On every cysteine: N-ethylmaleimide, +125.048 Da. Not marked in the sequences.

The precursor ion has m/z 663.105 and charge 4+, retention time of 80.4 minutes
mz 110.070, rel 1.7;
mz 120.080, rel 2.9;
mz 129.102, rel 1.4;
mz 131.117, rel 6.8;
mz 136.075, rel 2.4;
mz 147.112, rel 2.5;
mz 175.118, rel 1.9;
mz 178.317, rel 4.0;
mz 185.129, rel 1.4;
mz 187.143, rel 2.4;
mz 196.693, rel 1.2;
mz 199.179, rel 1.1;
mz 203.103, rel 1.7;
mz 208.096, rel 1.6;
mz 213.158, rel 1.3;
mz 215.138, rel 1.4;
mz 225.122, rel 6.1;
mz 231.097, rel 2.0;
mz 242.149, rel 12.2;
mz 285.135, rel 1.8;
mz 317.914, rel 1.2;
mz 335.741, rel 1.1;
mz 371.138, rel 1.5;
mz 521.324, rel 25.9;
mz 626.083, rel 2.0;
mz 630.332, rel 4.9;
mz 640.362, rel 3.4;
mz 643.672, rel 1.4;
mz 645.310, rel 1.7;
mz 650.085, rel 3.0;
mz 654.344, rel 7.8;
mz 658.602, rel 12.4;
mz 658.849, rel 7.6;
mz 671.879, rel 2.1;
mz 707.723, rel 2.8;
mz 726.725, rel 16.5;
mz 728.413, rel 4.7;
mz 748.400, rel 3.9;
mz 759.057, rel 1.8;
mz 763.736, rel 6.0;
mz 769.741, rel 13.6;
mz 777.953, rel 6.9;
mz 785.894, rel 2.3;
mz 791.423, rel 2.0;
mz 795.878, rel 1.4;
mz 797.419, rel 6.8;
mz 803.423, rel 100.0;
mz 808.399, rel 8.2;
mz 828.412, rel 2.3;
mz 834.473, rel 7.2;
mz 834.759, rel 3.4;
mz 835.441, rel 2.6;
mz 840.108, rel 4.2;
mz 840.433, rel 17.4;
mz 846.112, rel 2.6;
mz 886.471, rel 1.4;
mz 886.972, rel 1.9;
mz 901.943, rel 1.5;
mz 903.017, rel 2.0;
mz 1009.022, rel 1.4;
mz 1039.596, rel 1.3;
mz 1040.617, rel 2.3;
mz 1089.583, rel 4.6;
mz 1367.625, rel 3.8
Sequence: LQTEGSDNHLVLWDLRPLGLTGSK
Estimated probability: 0.99
Formula: C117H189N33O37
Calculated mass: 2648.3922 Da
Matched intensity: 67%
Backbone bonds with an ion: 12 of 23
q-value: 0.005
Precursor neutral mass: 2648.391 Da
Peaks accounted for:
mz 110.070, rel 1.7, annotation imm. H;
mz 120.080, rel 2.9, annotation n/a;
mz 129.102, rel 1.4, annotation y1-H2O;
mz 131.117, rel 6.8, annotation n/a;
mz 136.075, rel 2.4, annotation n/a;
mz 147.112, rel 2.5, annotation y1;
mz 175.118, rel 1.9, annotation n/a;
mz 178.317, rel 4.0, annotation n/a;
mz 185.129, rel 1.4, annotation n/a;
mz 187.143, rel 2.4, annotation internal-LT-CO;
mz 196.693, rel 1.2, annotation n/a;
mz 199.179, rel 1.1, annotation n/a;
mz 203.103, rel 1.7, annotation internal-TE-CO;
mz 208.096, rel 1.6, annotation n/a;
mz 213.158, rel 1.3, annotation internal-LV;
mz 215.138, rel 1.4, annotation internal-LT;
mz 225.122, rel 6.1, annotation b2-NH3;
mz 231.097, rel 2.0, annotation internal-TE;
mz 242.149, rel 12.2, annotation b2;
mz 285.135, rel 1.8, annotation n/a;
mz 317.914, rel 1.2, annotation n/a;
mz 335.741, rel 1.1, annotation n/a;
mz 371.138, rel 1.5, annotation n/a;
mz 521.324, rel 25.9, annotation y10++;
mz 626.083, rel 2.0, annotation n/a;
mz 630.332, rel 4.9, annotation n/a;
mz 640.362, rel 3.4, annotation y17+++;
mz 643.672, rel 1.4, annotation n/a;
mz 645.310, rel 1.7, annotation n/a;
mz 650.085, rel 3.0, annotation n/a;
mz 654.344, rel 7.8, annotation b12++;
mz 658.602, rel 12.4, annotation precursor-H2O++++;
mz 658.849, rel 7.6, annotation precursor-NH3++++;
mz 671.879, rel 2.1, annotation y12++;
mz 707.723, rel 2.8, annotation y19+++;
mz 726.725, rel 16.5, annotation y20+++;
mz 728.413, rel 4.7, annotation y13++;
mz 748.400, rel 3.9, annotation n/a;
mz 759.057, rel 1.8, annotation n/a;
mz 763.736, rel 6.0, annotation n/a;
mz 769.741, rel 13.6, annotation y21+++;
mz 777.953, rel 6.9, annotation y14++;
mz 785.894, rel 2.3, annotation n/a;
mz 791.423, rel 2.0, annotation n/a;
mz 795.878, rel 1.4, annotation b14-H2O++;
mz 797.419, rel 6.8, annotation n/a;
mz 803.423, rel 100.0, annotation y22+++;
mz 808.399, rel 8.2, annotation n/a;
mz 828.412, rel 2.3, annotation n/a;
mz 834.473, rel 7.2, annotation n/a;
mz 834.759, rel 3.4, annotation n/a;
mz 835.441, rel 2.6, annotation n/a;
mz 840.108, rel 4.2, annotation n/a;
mz 840.433, rel 17.4, annotation n/a;
mz 846.112, rel 2.6, annotation y23+++;
mz 886.471, rel 1.4, annotation n/a;
mz 886.972, rel 1.9, annotation n/a;
mz 901.943, rel 1.5, annotation n/a;
mz 903.017, rel 2.0, annotation y16++;
mz 1009.022, rel 1.4, annotation n/a;
mz 1039.596, rel 1.3, annotation n/a;
mz 1040.617, rel 2.3, annotation n/a;
mz 1089.583, rel 4.6, annotation y20++;
mz 1367.625, rel 3.8, annotation n/a

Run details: Species in the dataset: Yarrowia lipolytica and Rhodotorula toruloides. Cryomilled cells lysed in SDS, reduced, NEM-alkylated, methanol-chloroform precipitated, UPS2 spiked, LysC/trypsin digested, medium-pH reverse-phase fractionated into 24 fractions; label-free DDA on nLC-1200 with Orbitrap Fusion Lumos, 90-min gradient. The sample: strain: IFO0880; material: cells; method: label-free data-dependent acquisition, Orbitrap Fusion Lumos. Protein cleavage by trypsin. These are HCD spectra.